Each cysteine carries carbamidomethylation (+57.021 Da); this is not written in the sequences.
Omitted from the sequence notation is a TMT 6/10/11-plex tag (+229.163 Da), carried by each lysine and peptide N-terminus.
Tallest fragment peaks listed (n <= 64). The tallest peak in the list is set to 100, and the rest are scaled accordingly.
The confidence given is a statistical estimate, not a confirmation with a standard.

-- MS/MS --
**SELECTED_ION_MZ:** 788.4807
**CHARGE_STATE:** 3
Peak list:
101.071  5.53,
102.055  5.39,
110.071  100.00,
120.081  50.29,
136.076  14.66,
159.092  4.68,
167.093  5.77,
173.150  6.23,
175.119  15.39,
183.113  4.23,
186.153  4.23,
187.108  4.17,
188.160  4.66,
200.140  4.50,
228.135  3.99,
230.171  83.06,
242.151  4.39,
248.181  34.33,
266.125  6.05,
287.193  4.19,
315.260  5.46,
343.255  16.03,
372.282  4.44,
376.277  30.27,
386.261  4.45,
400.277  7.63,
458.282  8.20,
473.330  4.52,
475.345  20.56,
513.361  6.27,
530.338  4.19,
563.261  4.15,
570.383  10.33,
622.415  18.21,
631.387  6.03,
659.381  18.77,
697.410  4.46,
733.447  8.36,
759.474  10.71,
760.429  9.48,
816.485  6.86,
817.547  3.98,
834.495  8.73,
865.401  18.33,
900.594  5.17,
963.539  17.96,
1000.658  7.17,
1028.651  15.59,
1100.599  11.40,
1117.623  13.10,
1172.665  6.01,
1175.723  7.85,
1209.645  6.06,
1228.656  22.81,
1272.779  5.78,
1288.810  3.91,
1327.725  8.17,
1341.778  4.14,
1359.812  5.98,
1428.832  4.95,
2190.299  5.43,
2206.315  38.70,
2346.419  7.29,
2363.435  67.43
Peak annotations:
175.119,y1 +R
817.547,y5
900.594,b4
1028.651,b5 +Q
1175.723,b6 +F
1288.810,b7 +L
400.277,y5-18(2+)
1000.658,a5
2363.435,precursor
101.071,immonium Q
102.055,immonium E
120.081,immonium F
230.171,cleaved tag
Leading candidate: EKALQFLEEVKVSR, probability 90%
Precursor error: +0.4 ppm | Intensity explained: 32% | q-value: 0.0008 | Protein: T-complex protein 1 subunit zeta (CCT6A, P40227) | Species: Homo sapiens | Measured neutral mass: 2362.420 Da | Residues the ladder does not order: E1-L4, V10-S13

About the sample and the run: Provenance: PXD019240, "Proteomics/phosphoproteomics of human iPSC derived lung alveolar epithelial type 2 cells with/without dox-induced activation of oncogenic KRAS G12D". Biological source: Homo sapiens. Conditions of this sample: strain: iPSC line with NKX2-1 GFP and SFTPC tdTomato reporters; material: iPSC-derived alveolar epithelial type 2 cells; genotype: doxycycline-inducible KRAS G12D in AAVS1; extract: whole proteome; tmt mix: doxycycline vs vehicle. The protease here was trypsin. Data acquired on Q Exactive HF-X. Processing: isotope clusters collapsed and converted to charge 1; other peaks left as measured.